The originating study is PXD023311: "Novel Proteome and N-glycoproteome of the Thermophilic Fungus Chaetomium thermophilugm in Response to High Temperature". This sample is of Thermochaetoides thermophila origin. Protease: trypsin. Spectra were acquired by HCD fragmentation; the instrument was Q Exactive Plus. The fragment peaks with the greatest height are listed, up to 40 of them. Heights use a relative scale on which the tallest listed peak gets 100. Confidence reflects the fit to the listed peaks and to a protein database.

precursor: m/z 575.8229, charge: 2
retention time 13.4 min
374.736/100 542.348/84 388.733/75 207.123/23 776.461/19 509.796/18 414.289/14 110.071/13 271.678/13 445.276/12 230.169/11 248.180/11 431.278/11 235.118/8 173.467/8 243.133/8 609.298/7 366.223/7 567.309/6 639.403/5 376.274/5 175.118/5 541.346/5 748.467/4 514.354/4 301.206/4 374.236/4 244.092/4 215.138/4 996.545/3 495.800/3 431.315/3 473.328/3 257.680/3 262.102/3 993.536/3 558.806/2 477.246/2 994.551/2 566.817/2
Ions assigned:
- 262.102: y2
- 609.298: y5
- 301.206: b1
- 414.289: b2
- 542.348: b3
- 639.403: b4
- 776.461: b5
- 388.733: b5²⁺
- 445.276: b6²⁺
- 509.796: b7²⁺
- 244.092: y2-H2O
- 514.354: a3
- 748.467: a5
- 566.817: precursor-H2O²⁺
- 567.309: precursor-NH3²⁺
- 207.123: internal PH-CO
- 215.138: internal IE-CO
- 235.118: internal PH
- 243.133: internal IE
- 477.246: internal PHIE
- 110.071: imm H
- 230.169: tag ion
Top candidate: [TMT6plex]-ALQPHIEN 99%
Mods: a TMT 6/10/11-plex tag on the N-terminus
Chemical formula: C48[13C]4H84N13[15N]O15
Precursor mass error: -2.8 ppm
Share of listed intensity explained: 63%
Bond coverage: 7 of 7
Protein match: Glucoamylase (CTHT_0020730, G0S3E5)
Residues: 130-137
Measured neutral mass: 1149.631 Da
Residues the ladder does not order: none